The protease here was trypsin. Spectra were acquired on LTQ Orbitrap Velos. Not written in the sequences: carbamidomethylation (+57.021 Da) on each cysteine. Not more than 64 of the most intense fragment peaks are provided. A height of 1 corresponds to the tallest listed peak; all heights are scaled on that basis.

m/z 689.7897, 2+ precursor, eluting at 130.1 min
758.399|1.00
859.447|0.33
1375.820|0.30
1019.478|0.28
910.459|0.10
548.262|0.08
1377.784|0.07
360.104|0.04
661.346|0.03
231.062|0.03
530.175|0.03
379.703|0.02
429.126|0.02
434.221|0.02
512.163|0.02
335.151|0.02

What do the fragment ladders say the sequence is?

The neutral mass of the precursor (m/z 689.7897, 2+) is 1377.565 Da.

y-ion ladder, read starting at the C-terminus, from H2O plus a proton (19.018):
y2 335.151: +316.133 = a gap that could be C(+57.02) + R
y3 434.221: +99.070 = V
y4 548.262: +114.041 = N
y5 661.346: +113.084 = L/I
y6 758.399: +97.053 = P
y7 859.447: +101.048 = T
y8 1019.478: +160.031 = C(+57.02)
Step from the final y ion to the whole peptide (MH+): 359.09 = an unassigned stretch

Series: b; read from: N-terminus; start: a proton (1.007):
b2 231.062: +230.055 = maybe D + D
b3 360.104: +129.042 = E

That gives [230.055]ECTPLNV[316.133]; these steps do not settle the rest. L is written for L/I.

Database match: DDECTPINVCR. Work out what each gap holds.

230.055: DD, 230.054 by calculation
316.133: C(+57.02)R, 316.132 by calculation
The whole peptide comes to 1377.565 Da, against 1377.565 measured.

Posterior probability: 99%
Assignments: 758.399 y6, 859.447 y7, 1019.478 y8, 548.262 y4, 360.104 b3, 661.346 y5, 231.062 b2, 379.703 y6++, 434.221 y3, 335.151 y2